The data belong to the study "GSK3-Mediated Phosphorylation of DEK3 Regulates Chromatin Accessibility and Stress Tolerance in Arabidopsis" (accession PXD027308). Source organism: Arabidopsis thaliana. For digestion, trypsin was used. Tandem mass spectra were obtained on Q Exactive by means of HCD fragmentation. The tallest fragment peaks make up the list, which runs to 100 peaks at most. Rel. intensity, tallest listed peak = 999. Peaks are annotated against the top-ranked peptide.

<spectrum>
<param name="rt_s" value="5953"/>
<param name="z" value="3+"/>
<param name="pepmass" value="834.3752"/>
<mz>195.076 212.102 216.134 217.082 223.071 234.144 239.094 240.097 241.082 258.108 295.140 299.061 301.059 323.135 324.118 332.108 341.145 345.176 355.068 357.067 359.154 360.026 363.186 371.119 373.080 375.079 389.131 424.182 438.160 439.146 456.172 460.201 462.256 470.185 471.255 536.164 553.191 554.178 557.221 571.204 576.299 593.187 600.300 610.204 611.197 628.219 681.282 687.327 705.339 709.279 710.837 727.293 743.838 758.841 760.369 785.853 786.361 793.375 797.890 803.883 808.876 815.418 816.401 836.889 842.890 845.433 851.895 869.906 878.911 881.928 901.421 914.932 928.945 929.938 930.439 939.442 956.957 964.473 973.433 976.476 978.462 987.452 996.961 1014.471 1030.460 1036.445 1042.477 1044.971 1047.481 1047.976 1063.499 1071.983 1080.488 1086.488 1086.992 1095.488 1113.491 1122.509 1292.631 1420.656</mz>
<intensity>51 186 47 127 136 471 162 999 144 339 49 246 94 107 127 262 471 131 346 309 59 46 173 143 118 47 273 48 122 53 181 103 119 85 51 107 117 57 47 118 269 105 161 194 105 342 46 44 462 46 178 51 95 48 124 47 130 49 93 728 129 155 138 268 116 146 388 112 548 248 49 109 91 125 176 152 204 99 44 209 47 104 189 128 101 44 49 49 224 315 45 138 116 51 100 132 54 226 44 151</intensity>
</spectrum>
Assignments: -
First choice: no confident match
Neutral mass: 2500.104 Da